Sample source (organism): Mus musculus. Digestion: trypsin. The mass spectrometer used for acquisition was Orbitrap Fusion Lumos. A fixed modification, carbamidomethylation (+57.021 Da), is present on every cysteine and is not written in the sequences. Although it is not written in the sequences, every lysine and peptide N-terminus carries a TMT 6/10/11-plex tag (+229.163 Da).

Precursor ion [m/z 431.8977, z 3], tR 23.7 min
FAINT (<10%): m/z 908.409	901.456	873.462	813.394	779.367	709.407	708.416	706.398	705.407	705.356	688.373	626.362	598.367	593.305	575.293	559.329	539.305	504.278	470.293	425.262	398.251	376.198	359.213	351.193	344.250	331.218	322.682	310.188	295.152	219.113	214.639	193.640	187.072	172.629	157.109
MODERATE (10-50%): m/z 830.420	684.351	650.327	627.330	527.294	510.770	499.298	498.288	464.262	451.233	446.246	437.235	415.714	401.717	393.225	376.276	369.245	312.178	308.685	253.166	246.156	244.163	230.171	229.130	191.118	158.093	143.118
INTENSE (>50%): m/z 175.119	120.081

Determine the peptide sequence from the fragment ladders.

The precursor's neutral mass is 1292.671 Da, given m/z 431.8977 and charge 3+.

From the C-terminus, the y series, with water plus one proton (19.018) as its origin:
y1 175.119: +156.101 = R
y2 246.156: +71.037 = A
y3 393.225: +147.069 = F
y4 464.262: +71.037 = A
y5 593.305: +129.043 = E
y6 650.327: +57.022 = G
y7 779.367: +129.040 = E
y8 908.409: +129.042 = E
What is left from the last y ion to MH+: 385.27 = R with the terminal +229.16

b series, N-terminal end first, starting from the mass of a proton (1.007):
b 830.420: +829.413 = a gap, left open
b 901.456: +71.036 = A
Delta (MH+ - H2O - last b): 374.21 = a gap, left open

Peptide: REEGEAFAR | calculated mass: 1292.668 Da.

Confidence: 0.99
Peak assignments:
m/z 175.119: y1
m/z 246.156: y2
m/z 393.225: y3
m/z 464.262: y4
m/z 593.305: y5
m/z 650.327: y6
m/z 779.367: y7
m/z 908.409: y8
m/z 193.640: b1++
m/z 322.682: b3++
m/z 351.193: b4++
m/z 830.420: b5
m/z 415.714: b5++
m/z 901.456: b6
m/z 451.233: b6++
m/z 157.109: y1-H2O
m/z 158.093: y1-NH3
m/z 229.130: y2-NH3
m/z 376.198: y3-NH3
m/z 575.293: y5-H2O
m/z 498.288: b2-NH3
m/z 627.330: b3-NH3
m/z 684.351: b4-NH3
m/z 813.394: b5-NH3
m/z 873.462: a6
m/z 187.072: internal-EG
m/z 191.118: internal-AF-CO
m/z 219.113: internal-AF
m/z 120.081: immonium F
m/z 230.171: whole tag